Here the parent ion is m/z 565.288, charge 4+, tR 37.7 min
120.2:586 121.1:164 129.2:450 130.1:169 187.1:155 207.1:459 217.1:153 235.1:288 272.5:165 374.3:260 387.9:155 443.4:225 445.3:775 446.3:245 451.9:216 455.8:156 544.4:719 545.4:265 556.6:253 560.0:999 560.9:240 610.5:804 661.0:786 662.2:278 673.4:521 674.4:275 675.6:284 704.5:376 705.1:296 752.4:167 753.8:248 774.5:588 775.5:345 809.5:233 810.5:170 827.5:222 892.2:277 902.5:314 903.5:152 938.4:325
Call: FSLKEFGETTSEQTEVAARK - confident
Organism: Mus musculus
Peaks accounted for: 374.3 y3 | 445.3 y4 | 544.4 y5 | 673.4 y6 | 774.5 y7 | 387.9 y7^2+ | 902.5 y8 | 451.9 y8^2+ | 560.0 y10^2+ | 610.5 y11^2+ | 661.0 y12^2+ | 753.8 y14^2+ | 827.5 y15^2+ | 892.2 y16^2+ | 675.6 y18^3+ | 704.5 y19^3+ | 235.1 b2 | 752.4 b6 | 809.5 b7 | 938.4 b8 | 129.2 y1-H2O | 217.1 b2-H2O | 207.1 a2 | 120.2 imm(F) | 446.3 y4 iso1 | 545.4 y5 iso1 | 674.4 y6 iso1 | 775.5 y7 iso1 | 903.5 y8 iso1

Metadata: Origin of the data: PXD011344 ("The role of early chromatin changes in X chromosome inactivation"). The biological material was derived from Mus musculus. Recorded for this sample: strain: TX1072 female embryonic stem cell line or derived clone; material: embryonic stem cell nuclear extract; extract: anti-FLAG immunoprecipitation, on-bead digest. Protease used: trypsin. Acquired on Orbitrap Fusion with HCD. Fragment tolerance: 0.5 m/z.